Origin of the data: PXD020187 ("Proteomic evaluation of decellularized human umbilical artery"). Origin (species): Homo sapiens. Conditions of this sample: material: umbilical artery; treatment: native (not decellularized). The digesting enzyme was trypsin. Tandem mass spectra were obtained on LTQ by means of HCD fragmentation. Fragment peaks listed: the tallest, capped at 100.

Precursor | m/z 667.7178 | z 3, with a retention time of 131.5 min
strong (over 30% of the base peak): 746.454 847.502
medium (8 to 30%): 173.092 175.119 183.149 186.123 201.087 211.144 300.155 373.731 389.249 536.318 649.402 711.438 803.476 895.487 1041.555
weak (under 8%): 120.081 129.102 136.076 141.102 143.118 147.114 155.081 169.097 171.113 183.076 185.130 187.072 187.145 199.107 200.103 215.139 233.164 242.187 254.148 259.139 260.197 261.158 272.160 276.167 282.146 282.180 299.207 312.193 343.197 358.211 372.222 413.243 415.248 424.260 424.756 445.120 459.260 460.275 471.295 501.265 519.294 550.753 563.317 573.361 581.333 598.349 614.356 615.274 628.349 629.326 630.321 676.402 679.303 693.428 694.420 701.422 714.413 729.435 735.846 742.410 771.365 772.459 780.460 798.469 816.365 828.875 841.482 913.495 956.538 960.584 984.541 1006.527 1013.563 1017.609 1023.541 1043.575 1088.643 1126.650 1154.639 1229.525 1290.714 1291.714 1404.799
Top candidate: EAVLK[Carbamidomethyl]LSDAGITPLFLTR
P(correct): 90%
Mods: carbamidomethylation on K5; Theoretical neutral mass: 2000.1306 Da; Matched intensity: 78%; Bond coverage: 16 of 17; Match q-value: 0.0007; Protein match: Collagen alpha-3(VI) chain (COL6A3, P12111); Protein's organism: Homo sapiens; Neutral mass: 2000.132 Da; Residues whose order the peaks leave open: E1-A2
Marked peaks:
  746.454 y6
  847.502 y7
  536.318 y4
  649.402 y5
  1041.555 b10
  373.731 y6 2+
  201.087 b2
  183.149 int PL-CO
  186.123 y3-H2O 2+
  300.155 b3
  173.092 a2
  211.144 int PL
  895.487 b8-H2O
  175.119 y1
  711.438 b6
  389.249 y3
  913.495 b8
  358.211 int PLF
  1023.541 b10-H2O
  1017.609 y9
  299.207 int LK[Carbamidomethyl]
  215.139 int IT
  171.113 int AV
  183.076 b2-H2O
  120.081 Imm-F
  259.139 y2-NH3
  501.265 int K[Carbamidomethyl]LSD
  729.435 y6-NH3
  143.118 int AV-CO
  693.428 b6-H2O
  272.160 a3
  282.146 b3-H2O
  276.167 y2
  1154.639 b11
  798.469 b7
  312.193 int ITP
  199.107 int TP
  581.333 b5-NH3
  261.158 int LF
  233.164 int LF-CO
  598.349 b5
  372.222 y3-NH3
  413.243 b4
  519.294 y4-NH3
  984.541 b9
  956.538 a9
  780.460 b7-H2O
  187.145 int IT-CO
  1291.714 y12 isotope
  343.197 int AGIT
  1013.563 a10
  471.295 int PLFL
  1088.643 y10
  187.072 int DA
  628.349 b12 2+
  960.584 y8
  1290.714 y12
  1126.650 a11
  459.260 int TPLF
  415.248 y7-H2O 2+